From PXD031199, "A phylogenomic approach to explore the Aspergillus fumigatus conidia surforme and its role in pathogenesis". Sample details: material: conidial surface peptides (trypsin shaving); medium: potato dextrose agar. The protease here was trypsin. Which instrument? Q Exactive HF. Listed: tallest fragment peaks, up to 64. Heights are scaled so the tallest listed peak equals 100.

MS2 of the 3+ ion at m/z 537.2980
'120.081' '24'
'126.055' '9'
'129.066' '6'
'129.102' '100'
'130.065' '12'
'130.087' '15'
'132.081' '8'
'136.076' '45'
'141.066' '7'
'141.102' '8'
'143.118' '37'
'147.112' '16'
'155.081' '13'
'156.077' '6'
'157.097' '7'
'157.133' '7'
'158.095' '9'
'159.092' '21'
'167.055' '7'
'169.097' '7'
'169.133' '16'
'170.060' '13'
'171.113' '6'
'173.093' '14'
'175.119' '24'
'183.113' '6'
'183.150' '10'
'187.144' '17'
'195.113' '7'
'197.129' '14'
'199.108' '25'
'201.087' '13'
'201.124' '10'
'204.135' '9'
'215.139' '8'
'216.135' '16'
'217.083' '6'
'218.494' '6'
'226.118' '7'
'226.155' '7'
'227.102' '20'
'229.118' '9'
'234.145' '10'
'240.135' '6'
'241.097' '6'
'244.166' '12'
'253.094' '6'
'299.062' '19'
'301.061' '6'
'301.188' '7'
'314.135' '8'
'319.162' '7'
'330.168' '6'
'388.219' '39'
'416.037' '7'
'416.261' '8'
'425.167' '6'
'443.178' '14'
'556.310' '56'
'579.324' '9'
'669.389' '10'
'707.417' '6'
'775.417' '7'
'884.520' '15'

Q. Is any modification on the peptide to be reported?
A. No reportable modification.

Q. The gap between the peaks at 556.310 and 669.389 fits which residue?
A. Taking the difference yields 113.079, in agreement with leucine or isoleucine (L/I), residue mass 113.084.

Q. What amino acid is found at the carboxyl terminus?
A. Residue: lysine (K).

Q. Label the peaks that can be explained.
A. 147.11 (y1+); 244.17 (y2+); 301.19 (y3+); 388.22 (y4+); 556.31 (y6+); 669.39 (y7+); 884.52 (y9+); 171.11 (b2+); 129.10 (y1-H2O+); 130.09 (y1-NH3+); 226.16 (y2-H2O+); 143.12 (a2+); 314.14 (int(PES)); 330.17 (int(SEI)); 443.18 (int(PESE))

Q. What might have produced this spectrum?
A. GIPESEISKIPASGPK
Conf.: confident, 99%
Not ruled out: none

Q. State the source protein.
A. Pyruvate dehydrogenase complex protein X component, mitochondrial (IFM46972_03354, A0A8H3NF16, Aspergillus udagawae), residues 135 to 150 (not unique: other genes encoding it, 3).